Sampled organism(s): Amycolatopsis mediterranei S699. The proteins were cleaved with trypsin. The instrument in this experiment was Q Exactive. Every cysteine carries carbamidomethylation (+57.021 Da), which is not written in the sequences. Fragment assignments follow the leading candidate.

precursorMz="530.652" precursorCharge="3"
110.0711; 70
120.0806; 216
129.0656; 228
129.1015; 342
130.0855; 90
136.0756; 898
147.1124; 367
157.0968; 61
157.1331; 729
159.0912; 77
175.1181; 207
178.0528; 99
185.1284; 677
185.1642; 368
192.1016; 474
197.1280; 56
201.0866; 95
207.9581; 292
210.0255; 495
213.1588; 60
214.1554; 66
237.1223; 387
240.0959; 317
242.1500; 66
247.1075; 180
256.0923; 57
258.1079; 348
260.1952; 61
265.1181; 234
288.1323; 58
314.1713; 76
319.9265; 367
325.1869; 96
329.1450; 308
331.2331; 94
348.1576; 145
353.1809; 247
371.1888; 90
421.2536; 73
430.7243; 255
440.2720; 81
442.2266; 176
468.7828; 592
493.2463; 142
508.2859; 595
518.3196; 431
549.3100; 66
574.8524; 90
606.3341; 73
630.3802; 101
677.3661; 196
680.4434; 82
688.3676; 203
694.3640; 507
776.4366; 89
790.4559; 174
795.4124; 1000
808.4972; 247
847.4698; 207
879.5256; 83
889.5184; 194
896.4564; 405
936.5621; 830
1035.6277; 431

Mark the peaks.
{"110.07": "immonium H", "129.10": "y1-H2O+", "130.09": "y1-NH3+", "147.11": "y1+", "157.13": "a2+", "185.13": "b2+", "260.20": "y2+", "314.17": "b3+", "329.15": "internal AEQ", "331.23": "y3+", "353.18": "internal EQI-H2O", "371.19": "internal EQI", "440.27": "y9++", "442.23": "b4+", "468.78": "y10++", "518.32": "y11++", "574.85": "y12++", "630.38": "y13-NH3++", "680.44": "y6+", "694.36": "b7-NH3+", "808.50": "y8+", "879.53": "y9+", "936.56": "y10+", "1035.63": "y11+"}

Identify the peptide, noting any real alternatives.
LAEQIVGAGAHVLAIK (99%)
Another precursor seems to contribute: YTTWSVFR (2+, m/z 530.27): y1+ 175.12, b2+ 265.12, y3+ 421.25, y4+ 508.29, y6+ 795.41, y7+ 896.46